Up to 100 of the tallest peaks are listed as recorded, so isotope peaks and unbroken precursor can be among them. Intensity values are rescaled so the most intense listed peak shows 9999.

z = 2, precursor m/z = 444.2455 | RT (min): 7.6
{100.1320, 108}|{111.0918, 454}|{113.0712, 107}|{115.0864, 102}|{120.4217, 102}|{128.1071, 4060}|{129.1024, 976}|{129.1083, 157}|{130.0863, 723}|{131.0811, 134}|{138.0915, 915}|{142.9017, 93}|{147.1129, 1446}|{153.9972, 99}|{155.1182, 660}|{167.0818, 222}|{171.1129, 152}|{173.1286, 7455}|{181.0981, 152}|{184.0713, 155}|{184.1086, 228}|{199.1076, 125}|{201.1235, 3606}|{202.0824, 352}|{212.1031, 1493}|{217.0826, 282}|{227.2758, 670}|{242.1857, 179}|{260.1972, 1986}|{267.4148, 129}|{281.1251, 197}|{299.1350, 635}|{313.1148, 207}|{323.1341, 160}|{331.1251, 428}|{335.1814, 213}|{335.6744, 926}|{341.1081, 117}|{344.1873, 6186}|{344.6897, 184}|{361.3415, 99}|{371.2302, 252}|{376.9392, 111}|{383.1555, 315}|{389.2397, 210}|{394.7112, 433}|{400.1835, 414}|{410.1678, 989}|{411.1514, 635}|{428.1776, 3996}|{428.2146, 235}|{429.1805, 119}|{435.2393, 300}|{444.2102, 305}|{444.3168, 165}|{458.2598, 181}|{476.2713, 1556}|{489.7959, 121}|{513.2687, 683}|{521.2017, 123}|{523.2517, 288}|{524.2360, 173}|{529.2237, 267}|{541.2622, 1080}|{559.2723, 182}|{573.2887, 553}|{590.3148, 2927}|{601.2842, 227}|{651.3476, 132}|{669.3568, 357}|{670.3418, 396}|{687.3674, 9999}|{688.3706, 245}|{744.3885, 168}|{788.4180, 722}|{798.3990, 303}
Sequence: VTPNSEIK 0.99
Theoretical neutral mass: 886.4760 Da; Cleavages seen: 7 of 7; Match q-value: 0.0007; Residues whose order the peaks leave open: none
Labelled peaks: [(129.1024, "y_1-H2O"), (130.0863, "y_1-NH3"), (147.1129, "y_1"), (171.1129, "internal-TP-CO"), (173.1286, "a_2"), (181.0981, "internal-TP-H2O"), (184.0713, "internal-NS-H2O"), (184.1086, "internal-PN-CO"), (199.1076, "internal-TP"), (201.1235, "b_2"), (202.0824, "internal-NS"), (212.1031, "internal-PN"), (217.0826, "internal-SE"), (242.1857, "y_2-H2O"), (260.1972, "y_2"), (281.1251, "internal-PNS-H2O"), (299.1350, "internal-PNS"), (313.1148, "internal-NSE-H2O"), (331.1251, "internal-NSE"), (335.1814, "y_6-H2O²⁺"), (335.6744, "y_6-NH3²⁺"), (344.1873, "y_6²⁺"), (344.6897, "y_6²⁺ isotope"), (371.2302, "y_3-H2O"), (389.2397, "y_3"), (394.7112, "y_7²⁺"), (400.1835, "internal-TPNS"), (428.1776, "internal-PNSE"), (429.1805, "internal-PNSE isotope"), (435.2393, "prec-H2O²⁺"), (444.2102, "internal-NSEI"), (458.2598, "y_4-H2O"), (476.2713, "y_4"), (541.2622, "internal-PNSEI"), (573.2887, "y_5-NH3"), (590.3148, "y_5"), (669.3568, "y_6-H2O"), (670.3418, "y_6-NH3"), (687.3674, "y_6"), (688.3706, "y_6 isotope"), (788.4180, "y_7")]

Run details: Peptides were generated by digestion with trypsin. Method used for fragmentation: HCD.